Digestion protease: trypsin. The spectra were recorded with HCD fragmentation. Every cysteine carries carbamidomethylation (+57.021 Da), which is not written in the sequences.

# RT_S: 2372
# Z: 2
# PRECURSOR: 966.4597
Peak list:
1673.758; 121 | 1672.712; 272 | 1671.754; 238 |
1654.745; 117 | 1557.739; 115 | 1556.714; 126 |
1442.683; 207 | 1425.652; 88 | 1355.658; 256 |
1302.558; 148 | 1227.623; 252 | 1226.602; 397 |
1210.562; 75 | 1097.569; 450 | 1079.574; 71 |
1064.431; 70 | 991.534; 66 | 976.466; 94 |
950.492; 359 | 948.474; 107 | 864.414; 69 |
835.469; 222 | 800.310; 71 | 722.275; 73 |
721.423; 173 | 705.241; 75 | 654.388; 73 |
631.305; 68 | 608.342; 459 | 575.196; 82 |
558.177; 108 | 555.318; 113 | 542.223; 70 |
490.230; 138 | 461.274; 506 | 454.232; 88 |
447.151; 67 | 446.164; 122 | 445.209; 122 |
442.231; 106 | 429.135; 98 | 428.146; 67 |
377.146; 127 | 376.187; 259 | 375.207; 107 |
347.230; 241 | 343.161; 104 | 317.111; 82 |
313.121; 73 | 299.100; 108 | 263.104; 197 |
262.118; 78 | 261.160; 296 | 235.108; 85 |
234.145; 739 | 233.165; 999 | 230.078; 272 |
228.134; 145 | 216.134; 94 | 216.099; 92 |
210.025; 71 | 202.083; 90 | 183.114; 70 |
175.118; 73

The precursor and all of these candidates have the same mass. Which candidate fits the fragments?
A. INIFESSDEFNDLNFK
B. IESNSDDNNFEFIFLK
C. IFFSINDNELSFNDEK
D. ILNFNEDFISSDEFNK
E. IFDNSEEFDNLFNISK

Option E.

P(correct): 99%
Annotated peaks: 202.083 (int NS), 216.134 (y2-H2O+), 228.134 (int NL), 230.078 (int DN), 233.165 (a2+), 234.145 (y2+), 235.108 (int FD-CO), 261.160 (b2+), 262.118 (int FN), 263.104 (int FD), 299.100 (int DNS-H2O), 317.111 (int DNS), 343.161 (int DNL), 347.230 (y3+), 376.187 (b3+), 377.146 (int FDN), 461.274 (y4+), 490.230 (b4+), 608.342 (y5+), 721.423 (y6+), 835.469 (y7+), 950.492 (y8+), 1097.569 (y9+), 1226.602 (y10+), 1355.658 (y11+), 1425.652 (y12-NH3+), 1442.683 (y12+), 1556.714 (y13+), 1654.745 (y14-NH3+), 1671.754 (y14+)